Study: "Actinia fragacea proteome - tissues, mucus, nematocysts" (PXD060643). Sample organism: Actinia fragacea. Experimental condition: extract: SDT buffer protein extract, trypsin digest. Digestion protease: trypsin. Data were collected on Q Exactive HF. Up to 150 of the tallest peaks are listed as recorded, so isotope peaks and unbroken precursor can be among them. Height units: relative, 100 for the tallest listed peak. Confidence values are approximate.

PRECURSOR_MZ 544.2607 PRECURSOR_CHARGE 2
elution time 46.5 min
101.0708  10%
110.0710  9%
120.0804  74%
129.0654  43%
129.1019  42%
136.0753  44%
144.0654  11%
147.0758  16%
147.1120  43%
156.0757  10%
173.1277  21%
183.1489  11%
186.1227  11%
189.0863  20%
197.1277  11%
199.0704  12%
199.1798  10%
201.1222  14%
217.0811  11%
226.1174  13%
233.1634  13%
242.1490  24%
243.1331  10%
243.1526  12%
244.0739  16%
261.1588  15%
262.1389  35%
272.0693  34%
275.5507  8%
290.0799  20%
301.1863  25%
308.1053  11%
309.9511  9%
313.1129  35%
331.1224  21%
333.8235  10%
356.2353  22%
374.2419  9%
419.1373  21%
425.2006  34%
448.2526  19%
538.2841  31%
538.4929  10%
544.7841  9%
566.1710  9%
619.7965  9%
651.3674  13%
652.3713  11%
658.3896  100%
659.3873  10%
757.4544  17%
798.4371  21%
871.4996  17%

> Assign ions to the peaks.
mz,ion
147.1120,y1
262.1389,y2
425.2006,y3
538.2841,y4
651.3674,y5
798.4371,y6
290.0799,b2
129.1019,y1-H2O
272.0693,b2-H2O
419.1373,b3-H2O
374.2419,int. FLL
120.0804,imm(F)
136.0753,imm(Y)

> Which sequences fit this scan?
1) EC(+57.02)FLLYDK (0.99)

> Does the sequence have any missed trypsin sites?
Count: 0.

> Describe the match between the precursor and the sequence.
Taking 544.2601 as the calculated m/z, the error equals +1.2 ppm.

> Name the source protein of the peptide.
Myosin-2 essential light chain-like (LOC116306084, A0A6P8IXX1, Actinia tenebrosa), residues 15 to 22.